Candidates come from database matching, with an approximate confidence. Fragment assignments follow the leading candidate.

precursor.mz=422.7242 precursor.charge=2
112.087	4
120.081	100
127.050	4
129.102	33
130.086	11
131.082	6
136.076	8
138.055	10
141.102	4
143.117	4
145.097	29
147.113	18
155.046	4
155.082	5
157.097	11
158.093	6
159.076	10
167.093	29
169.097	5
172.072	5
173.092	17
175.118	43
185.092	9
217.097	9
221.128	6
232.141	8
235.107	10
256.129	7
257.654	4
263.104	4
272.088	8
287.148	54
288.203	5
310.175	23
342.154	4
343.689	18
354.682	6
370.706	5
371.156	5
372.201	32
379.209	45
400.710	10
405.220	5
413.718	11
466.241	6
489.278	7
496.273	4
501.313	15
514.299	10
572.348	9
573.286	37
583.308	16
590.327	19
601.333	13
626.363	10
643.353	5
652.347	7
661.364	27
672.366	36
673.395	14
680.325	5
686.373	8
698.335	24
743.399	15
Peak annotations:
- y(1) +R, 175.118
- y(2) +G, 232.141
- y(3) +F, 379.209
- y(4) +H(cam), 573.286
- y(4)++, 287.148
- y(5) +L, 686.373
- y(5)++, 343.689
- y(6) +G, 743.399
- y(6)++, 372.201
- b(2) +TG, 159.076
- b(4) +LH(cam), 466.241
- y(1)-NH3, 158.093
- a(2), 131.082
- prec-H2O++, 413.718
- internal-H(cam)F, 342.154
- imm(R-NH3), 112.087
- imm(F), 120.081
Ranked matches:
- TGLH(cam)FGR [90%]
Modifications: carbamidomethylation on H4; Monoisotopic mass: 843.4351 Da; Error: -1.5 ppm; Share of listed intensity explained: 43%; Backbone bonds with an ion: 6 of 6; Measured neutral mass: 843.434 Da; Order not shown by the fragments: none

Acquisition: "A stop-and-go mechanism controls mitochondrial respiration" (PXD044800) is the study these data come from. The sample was obtained from Saccharomyces cerevisiae. Sample conditions: material: mitochondria. Digestion: trypsin. Tandem mass spectra were obtained on Orbitrap Exploris 480.